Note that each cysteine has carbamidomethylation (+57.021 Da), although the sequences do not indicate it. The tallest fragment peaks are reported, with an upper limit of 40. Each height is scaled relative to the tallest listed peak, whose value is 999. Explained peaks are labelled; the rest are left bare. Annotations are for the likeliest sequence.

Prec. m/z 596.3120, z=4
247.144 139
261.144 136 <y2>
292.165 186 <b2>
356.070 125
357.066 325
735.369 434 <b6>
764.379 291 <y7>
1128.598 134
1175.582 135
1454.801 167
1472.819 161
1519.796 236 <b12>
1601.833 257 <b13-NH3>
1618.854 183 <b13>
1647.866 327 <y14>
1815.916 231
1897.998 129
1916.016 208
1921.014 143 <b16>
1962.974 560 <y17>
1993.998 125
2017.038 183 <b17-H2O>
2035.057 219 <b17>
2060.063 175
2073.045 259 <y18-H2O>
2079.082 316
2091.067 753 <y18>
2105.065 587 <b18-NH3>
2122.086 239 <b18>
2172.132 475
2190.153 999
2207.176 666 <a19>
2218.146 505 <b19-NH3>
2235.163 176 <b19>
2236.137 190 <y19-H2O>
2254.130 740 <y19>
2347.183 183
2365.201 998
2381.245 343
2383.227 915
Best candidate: KYKAEDEKQRDKVSSKNSLE
ID confidence: 99%
Other possibilities: -
Chemical formula: C100H168N30O37
Precursor error: +0.1 ppm
Intensity explained: 54%
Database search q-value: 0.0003
Species: Homo sapiens
Stretches of unproven order: A4-D6, E7-K12, S14-K16

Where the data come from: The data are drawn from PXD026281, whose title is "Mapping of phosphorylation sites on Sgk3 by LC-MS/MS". Sample source (organism): Homo sapiens. Experimental condition: strain: HEK 293T cells (expression host); material: purified recombinant Sgk3 protein; extract: GluC digest. Protease: Glu-C. The measurements were made on Q Exactive. The peak lists were processed by MaxQuant, which moves fragments of known charge to their 1+ m/z.